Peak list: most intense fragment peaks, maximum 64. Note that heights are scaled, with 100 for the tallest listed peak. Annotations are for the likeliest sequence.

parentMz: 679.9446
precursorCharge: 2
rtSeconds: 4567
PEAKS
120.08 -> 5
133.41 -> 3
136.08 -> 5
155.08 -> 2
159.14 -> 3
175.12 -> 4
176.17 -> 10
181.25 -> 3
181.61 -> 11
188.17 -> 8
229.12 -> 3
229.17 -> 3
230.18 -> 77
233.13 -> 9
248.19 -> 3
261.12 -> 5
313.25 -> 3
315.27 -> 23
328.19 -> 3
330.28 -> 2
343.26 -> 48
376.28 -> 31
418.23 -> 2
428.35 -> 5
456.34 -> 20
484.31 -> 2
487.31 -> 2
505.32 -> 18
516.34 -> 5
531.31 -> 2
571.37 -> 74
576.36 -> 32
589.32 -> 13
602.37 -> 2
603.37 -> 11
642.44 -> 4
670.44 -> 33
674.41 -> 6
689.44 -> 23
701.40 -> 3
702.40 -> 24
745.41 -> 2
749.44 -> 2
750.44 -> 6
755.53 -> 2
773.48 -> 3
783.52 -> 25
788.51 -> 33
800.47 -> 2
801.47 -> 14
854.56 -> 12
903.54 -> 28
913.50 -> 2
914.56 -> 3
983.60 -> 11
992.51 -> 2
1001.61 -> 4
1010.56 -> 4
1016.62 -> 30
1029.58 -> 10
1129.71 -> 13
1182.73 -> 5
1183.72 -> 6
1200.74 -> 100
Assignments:
m/z 315.27: a1
m/z 343.26: b1
m/z 376.28: y1
m/z 428.35: a2
m/z 456.34: b2
m/z 487.31: y2-H2O
m/z 505.32: y2
m/z 571.37: b3
m/z 576.36: y3
m/z 642.44: a4
m/z 670.44: b4
m/z 689.44: y4
m/z 755.53: a5
m/z 783.52: b5
m/z 788.51: y5
m/z 854.56: b6
m/z 903.54: y6
m/z 983.60: b7
m/z 1016.62: y7
Match: [TMT6plex]-LIDVIAEK[TMT6plex] 0.99
Modified residues: a TMT 6/10/11-plex tag on the N-terminus and a TMT 6/10/11-plex tag on K8
Molecular formula: C57[13C]8H113N11[15N]2O17
Monoisotopic mass: 1357.8586 Da
Precursor mass error: +11.8 ppm
Intensity explained: 53%
From protein: DNA-binding protein HU-alpha (hupA, P0ACF2)
Cleavage: one end was not made by the enzyme
Order taken from the database: none

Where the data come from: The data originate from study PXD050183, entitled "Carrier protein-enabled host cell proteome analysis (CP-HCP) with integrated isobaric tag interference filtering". Source organism: Escherichia coli. DH5-alpha E. coli grown in LB, lysed, trypsin-digested, TMT-labelled and multiplexed with varying carrier proteome and BSA; analysed on Orbitrap Fusion by data-dependent MS2 or SPS-MS3 with real-time search. Enzymatic digestion was performed using trypsin. These are HCD spectra acquired on Orbitrap Fusion.